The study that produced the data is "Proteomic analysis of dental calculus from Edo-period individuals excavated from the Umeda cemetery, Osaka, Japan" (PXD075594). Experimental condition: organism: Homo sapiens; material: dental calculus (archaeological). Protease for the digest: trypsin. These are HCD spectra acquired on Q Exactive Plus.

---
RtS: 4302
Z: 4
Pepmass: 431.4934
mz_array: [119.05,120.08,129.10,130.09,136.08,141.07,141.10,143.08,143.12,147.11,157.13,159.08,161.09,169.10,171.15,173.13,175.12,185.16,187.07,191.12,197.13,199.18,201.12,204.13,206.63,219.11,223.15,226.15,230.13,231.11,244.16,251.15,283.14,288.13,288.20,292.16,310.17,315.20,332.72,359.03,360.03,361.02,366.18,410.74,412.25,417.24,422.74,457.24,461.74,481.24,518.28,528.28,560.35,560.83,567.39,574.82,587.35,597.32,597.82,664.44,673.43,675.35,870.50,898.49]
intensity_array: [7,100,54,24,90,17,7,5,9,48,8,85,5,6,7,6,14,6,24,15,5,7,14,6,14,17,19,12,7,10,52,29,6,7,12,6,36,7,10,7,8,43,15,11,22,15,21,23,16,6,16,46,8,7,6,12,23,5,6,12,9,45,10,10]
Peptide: HLTEQ[Deamidated]GVRLLYPAPK, 95%
Modifications: deamidation on Q5
Mass error: -1.1 ppm
Share of listed intensity explained: 35%
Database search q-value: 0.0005
Neutral mass: 1721.944 Da
Order not shown by the fragments: H1-L2, T3-E4, Q5-R8
Matched peaks: 147.11 = y1; 244.16 = y2; 315.20 = y3; 412.25 = y4; 206.63 = y4(2+); 251.15 = b2; 481.24 = b4; 461.74 = b8(2+); 518.28 = b9(2+); 574.82 = b10(2+); 129.10 = y1-H2O; 130.09 = y1-NH3; 226.15 = y2-H2O; 223.15 = a2; 136.08 = immonium Y